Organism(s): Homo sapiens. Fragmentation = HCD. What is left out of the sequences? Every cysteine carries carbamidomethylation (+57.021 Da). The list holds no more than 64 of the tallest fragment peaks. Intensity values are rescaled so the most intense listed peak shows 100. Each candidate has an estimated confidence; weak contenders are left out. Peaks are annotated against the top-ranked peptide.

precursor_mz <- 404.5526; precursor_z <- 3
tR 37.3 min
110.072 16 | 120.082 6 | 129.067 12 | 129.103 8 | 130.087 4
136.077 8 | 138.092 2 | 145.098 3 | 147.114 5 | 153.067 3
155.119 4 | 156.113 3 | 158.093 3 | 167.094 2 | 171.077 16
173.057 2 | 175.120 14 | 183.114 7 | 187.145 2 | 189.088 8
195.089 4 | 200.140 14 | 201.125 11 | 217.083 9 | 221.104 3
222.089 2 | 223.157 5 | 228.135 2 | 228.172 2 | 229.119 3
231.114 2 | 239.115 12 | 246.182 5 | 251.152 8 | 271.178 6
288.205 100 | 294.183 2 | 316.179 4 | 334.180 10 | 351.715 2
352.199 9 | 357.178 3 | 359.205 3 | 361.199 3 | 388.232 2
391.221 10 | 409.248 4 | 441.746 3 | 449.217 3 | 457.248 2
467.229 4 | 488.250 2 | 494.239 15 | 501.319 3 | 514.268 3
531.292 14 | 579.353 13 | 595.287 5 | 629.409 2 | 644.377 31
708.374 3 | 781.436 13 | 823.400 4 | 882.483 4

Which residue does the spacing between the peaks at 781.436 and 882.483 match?
The interval measures 101.047 and matches threonine (T), residue mass 101.048.

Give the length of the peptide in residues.
Peptide length = 10 residues.

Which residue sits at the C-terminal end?
R = arginine.

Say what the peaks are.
{"imm(H)": 110.072, "y1-NH3": 158.093, "y1": 175.120, "a2": 189.088, "internal DL-CO": 201.125, "b2": 217.083, "internal TH-H2O": 221.104, "internal HL-CO": 223.157, "internal DL": 229.119, "internal TH": 239.115, "internal HL": 251.152, "y2-NH3": 271.178, "y2": 288.205, "internal LTH": 352.199, "internal LQD": 357.178, "y6++": 391.221, "y7++": 441.746, "internal DLTH": 467.229, "internal HLQD": 494.239, "y4-NH3": 514.268, "y4": 531.292, "y5": 644.377, "y6": 781.436, "y7": 882.483}

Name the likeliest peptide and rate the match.
TDLTHLQDLR
Certainty: secure, 99%
Other possibilities: none in contention

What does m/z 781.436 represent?
Ion y6 is the peak at m/z 781.436: the last 6 residues (HLQDLR), charge 1+.

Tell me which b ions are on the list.
b2.

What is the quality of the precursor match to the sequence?
The error is +4.4 ppm relative to the theoretical m/z of 404.5508.